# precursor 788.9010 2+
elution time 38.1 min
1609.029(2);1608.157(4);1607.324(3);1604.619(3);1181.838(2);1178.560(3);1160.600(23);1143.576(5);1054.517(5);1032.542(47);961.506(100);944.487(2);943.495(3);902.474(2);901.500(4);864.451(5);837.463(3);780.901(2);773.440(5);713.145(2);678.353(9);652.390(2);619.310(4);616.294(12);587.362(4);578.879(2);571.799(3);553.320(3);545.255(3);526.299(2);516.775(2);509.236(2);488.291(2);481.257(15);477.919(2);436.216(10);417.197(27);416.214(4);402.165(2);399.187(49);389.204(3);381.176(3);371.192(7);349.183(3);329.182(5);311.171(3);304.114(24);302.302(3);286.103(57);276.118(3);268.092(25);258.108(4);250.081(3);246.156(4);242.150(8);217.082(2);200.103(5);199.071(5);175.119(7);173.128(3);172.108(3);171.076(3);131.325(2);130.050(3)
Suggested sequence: [+42.0106]-SSSLQAPSVK[+114.0429]SSSR, probability 99%
PTMs: acetylation on the N-terminus and a diglycine remnant of ubiquitin on K10; Molecular formula: C63H109N21O26; Monoisotopic mass: 1575.7853 Da; Precursor error: +1.4 ppm; Share of listed intensity explained: 79%; Bond coverage: 11 of 13; Protein match: UTP--glucose-1-phosphate uridylyltransferase (A0A0F7SP94); Position in protein: 2-15; Organism: Phaffia rhodozyma; Residues the ladder does not order: S8-V9
Fragment annotation: {"y1": 175.119, "y3": 349.183, "y4": 436.216, "y5": 678.353, "y7": 864.451, "y8": 961.506, "y8++": 481.257, "y9": 1032.542, "y9++": 516.775, "y10": 1160.600, "b1": 130.050, "b2": 217.082, "b3": 304.114, "b4": 417.197, "b5": 545.255, "b6": 616.294, "y8-H2O": 943.495, "y8-NH3": 944.487, "y10-NH3": 1143.576, "y10-H2O++": 571.799, "b2-H2O": 199.071, "b3-H2O": 286.103, "b4-H2O": 399.187, "a3": 276.118, "a4": 389.204, "int. QA-CO": 172.108, "int. QA": 200.103, "int. LQ": 242.150, "int. SLQ-H2O": 311.171, "int. SLQ": 329.182, "int. SSLQ": 416.214, "int. PSVK[+114.0429]": 526.299}

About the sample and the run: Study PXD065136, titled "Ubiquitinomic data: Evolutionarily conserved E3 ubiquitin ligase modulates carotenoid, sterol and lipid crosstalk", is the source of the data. Origin (species): Phaffia rhodozyma. Experimental condition: strain: CBS 6938; genotype: wild type; material: cells; time: 12 h culture; extract: K-ε-GG ubiquitin remnant peptide enrichment. Enzymatic digestion was performed using trypsin. MS instrument: Q Exactive HF-X | fragmentation: HCD.